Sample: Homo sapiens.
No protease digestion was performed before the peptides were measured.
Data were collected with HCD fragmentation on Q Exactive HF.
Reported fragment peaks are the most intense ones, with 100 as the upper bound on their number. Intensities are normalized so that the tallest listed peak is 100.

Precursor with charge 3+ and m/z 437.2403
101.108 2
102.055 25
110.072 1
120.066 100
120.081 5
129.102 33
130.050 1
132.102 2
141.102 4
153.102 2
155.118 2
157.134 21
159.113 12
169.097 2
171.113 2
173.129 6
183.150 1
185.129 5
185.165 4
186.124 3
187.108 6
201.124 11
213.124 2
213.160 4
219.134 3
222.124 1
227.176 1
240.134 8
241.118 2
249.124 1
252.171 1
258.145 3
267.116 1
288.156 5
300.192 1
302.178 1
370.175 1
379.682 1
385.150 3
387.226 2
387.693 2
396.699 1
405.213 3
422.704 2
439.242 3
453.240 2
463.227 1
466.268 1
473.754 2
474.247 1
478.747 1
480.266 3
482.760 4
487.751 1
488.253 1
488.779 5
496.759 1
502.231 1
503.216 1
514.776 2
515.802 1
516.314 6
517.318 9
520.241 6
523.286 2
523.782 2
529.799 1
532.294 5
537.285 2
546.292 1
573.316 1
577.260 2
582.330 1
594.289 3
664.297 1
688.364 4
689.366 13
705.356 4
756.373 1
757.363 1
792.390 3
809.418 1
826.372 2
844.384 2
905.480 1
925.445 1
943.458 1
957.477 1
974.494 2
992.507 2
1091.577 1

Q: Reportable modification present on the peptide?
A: Nope.

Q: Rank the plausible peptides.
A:
1) KEFDGKSLVSVT, good, 95%

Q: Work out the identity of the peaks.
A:
101.108  a1
102.055  y1-H2O
120.066  y1
120.081  F immonium
159.113  internal VS-CO
169.097  internal VS-H2O
185.165  internal LV-CO
186.124  internal GK
187.108  internal VS
201.124  y2-H2O
213.160  internal LV
219.134  y2
240.134  b2-H2O
241.118  b2-NH3
258.145  b2
288.156  y3-H2O
300.192  internal SLV
387.226  y4-H2O
387.693  b7-H2O^2
396.699  b7^2
405.213  b3
453.240  b8^2
502.231  b4-H2O
503.216  b4-NH3
520.241  b4
537.285  b10-H2O^2
546.292  b10^2
577.260  b5
705.356  b6
792.390  b7
905.480  b8
1091.577  b10

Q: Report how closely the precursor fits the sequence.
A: The theoretical m/z is 437.2381, which gives an error of +5.0 ppm.

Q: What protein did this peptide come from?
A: Heat shock protein HSP 90-beta (HSP90AB1, P08238), residues 526 to 537 (shared; other genes: 2).

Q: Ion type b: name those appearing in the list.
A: b2, b3, b4, b5, b6, b7, b8 and b10.

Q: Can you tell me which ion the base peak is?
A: mz=120.066; ion=y1; description=the last residue (T), charge 1+